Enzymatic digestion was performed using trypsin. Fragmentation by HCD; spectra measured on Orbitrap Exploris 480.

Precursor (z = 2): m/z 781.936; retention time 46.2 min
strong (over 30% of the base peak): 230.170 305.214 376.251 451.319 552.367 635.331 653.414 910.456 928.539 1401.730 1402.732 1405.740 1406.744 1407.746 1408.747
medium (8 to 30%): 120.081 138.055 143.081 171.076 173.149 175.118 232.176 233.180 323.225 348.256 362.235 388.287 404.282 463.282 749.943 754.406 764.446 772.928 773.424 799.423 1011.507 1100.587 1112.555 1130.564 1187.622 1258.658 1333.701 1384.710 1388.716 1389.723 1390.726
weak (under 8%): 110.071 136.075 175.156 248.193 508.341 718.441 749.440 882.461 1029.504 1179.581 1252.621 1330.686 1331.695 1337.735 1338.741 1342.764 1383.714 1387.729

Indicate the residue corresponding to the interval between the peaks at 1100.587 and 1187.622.
Difference 87.035, in line with serine (S) (residue mass 87.032).

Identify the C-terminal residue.
Residue: lysine (K).

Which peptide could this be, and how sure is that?
(+304.21)-ASGDFQTTK(+304.21)
P(correct): 0.99

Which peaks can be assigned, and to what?
120.081 -> imm. F; 305.214 -> whole tag; 348.256 -> a1; 376.251 -> b1; 451.319 -> y1; 463.282 -> b2; 552.367 -> y2; 635.331 -> b4; 653.414 -> y3; 764.446 -> y4-NH3; 772.928 -> precursor-H2O 2+; 773.424 -> precursor-NH3 2+; 882.461 -> a6; 910.456 -> b6; 928.539 -> y5; 1011.507 -> b7; 1100.587 -> y7; 1112.555 -> b8; 1187.622 -> y8

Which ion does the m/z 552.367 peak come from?
At m/z 552.367: y2, corresponding to the last 2 residues (TK), charge 1+.

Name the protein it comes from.
Integrin alpha-V (ITGAV, P06756), residues 352 to 360.